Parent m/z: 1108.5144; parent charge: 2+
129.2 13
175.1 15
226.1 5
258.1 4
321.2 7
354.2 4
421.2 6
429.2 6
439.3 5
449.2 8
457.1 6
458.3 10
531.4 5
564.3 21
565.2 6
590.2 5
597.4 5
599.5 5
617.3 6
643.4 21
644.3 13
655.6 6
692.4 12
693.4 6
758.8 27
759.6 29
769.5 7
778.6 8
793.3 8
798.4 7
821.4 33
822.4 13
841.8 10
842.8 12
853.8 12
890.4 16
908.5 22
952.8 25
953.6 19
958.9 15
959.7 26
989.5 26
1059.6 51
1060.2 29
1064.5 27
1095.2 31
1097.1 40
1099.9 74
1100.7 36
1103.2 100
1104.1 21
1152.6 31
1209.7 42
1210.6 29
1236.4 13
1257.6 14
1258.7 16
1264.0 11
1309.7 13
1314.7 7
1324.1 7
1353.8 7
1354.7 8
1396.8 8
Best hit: [Gln->pyro-Glu]-QLSHDQESVGPPSLDGQHSSK
Confidence in the match: 0.99
Mods: cyclisation to pyroglutamate on the N-terminus
Mass error: +0.0 ppm
Explained intensity: 39%
Bonds covered: 11 of 20
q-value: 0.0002
Protein: Rho GTPase-activating protein 21 (Arhgap21, Q6DFV3)
Protein positions: 849-869
Species: Mus musculus
Measured neutral mass: 2215.014 Da
Order not fixed by the main ion series: Q1-H4, S13-D15, G16-Q17, S19-K21
Fragment assignments: {"precursor-H2O++": 1099.9, "y12": 1209.7, "b7": 821.4, "y11": 1152.6, "y12 isotope": 1210.6, "b10": 1064.5, "b9-H2O": 989.5, "b8": 908.5, "b5": 564.3, "y6": 643.4, "b12": 1258.7, "b8-H2O": 890.4, "b7 isotope": 822.4, "y1-H2O": 129.2, "b6": 692.4, "y4": 458.3, "b4": 449.2, "y3": 321.2, "b5 isotope": 565.2, "a4": 421.2, "b6 isotope": 693.4}

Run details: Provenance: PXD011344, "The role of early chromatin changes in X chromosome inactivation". Derived from Mus musculus. The sample: strain: TX1072 female embryonic stem cell line or derived clone; material: embryonic stem cell nuclear extract; extract: anti-FLAG immunoprecipitation, on-bead digest. The proteins underwent trypsin digestion. Acquired on Orbitrap Fusion with HCD. MS2 resolution: low (0.5 m/z tolerance).